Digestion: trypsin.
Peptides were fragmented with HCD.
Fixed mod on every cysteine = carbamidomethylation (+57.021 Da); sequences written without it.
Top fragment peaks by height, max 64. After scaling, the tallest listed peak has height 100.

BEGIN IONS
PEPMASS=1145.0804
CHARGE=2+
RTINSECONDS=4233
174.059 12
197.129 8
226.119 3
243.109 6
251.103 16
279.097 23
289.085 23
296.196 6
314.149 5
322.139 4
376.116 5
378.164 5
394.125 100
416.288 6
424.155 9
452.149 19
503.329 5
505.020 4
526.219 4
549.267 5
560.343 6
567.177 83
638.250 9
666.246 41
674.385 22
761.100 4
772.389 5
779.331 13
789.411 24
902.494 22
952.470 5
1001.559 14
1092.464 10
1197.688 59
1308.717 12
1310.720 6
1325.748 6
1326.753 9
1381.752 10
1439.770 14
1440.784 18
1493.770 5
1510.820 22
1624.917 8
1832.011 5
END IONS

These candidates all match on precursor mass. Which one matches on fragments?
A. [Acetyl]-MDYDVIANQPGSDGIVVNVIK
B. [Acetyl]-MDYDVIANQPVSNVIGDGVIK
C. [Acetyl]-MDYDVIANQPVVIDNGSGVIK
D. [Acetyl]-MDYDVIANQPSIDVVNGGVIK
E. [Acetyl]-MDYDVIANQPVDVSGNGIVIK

Option C: [Acetyl]-MDYDVIANQPVVIDNGSGVIK.

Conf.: high, 99%
Ions assigned:
416.288,y4
560.343,y6
674.385,y7
789.411,y8
902.494,y9
1001.559,y10
1197.688,y12
1325.748,y13
1510.820,y15
174.059,b1
289.085,b2
452.149,b3
567.177,b4
666.246,b5
779.331,b6
1092.464,b9
772.389,y8-NH3
1308.717,y13-NH3
424.155,a3
638.250,a5
197.129,internal PV
226.119,internal QP
243.109,internal NQ
251.103,internal DY-CO
279.097,internal DY
296.196,internal PVV
314.149,internal ANQ
378.164,internal YDV
394.125,internal DYD
1326.753,y13 isotope